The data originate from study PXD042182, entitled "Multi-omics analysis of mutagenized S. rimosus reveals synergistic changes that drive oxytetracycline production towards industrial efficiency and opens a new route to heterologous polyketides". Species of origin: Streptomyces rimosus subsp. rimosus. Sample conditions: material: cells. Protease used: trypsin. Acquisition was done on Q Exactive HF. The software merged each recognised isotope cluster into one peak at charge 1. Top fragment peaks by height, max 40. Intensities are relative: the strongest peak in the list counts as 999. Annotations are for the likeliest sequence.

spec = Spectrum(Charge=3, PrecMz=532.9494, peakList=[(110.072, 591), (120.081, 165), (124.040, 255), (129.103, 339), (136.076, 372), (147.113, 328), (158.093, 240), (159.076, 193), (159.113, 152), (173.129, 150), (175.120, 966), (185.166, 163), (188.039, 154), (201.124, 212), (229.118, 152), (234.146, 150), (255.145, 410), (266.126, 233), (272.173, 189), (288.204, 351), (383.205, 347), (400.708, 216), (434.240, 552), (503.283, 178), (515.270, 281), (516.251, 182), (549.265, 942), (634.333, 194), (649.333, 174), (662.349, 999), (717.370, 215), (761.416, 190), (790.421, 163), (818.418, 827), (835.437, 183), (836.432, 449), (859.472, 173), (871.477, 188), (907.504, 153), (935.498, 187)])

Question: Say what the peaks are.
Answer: 175.120 is y1, 434.240 is y4, 549.265 is y5, 662.349 is y6, 761.416 is y7, 383.205 is b3, 634.333 is b6, 836.432 is b8, 935.498 is b9, 158.093 is y1-NH3, 717.370 is b7-H2O, 818.418 is b8-H2O, 907.504 is a9, 159.076 is int. GT, 173.129 is int. TV-CO, 201.124 is int. TV, 229.118 is int. ID

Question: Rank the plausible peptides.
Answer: RPEPPGTTVIDTTGR (99%)

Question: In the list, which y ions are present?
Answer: y1, y4, y5, y6 and y7.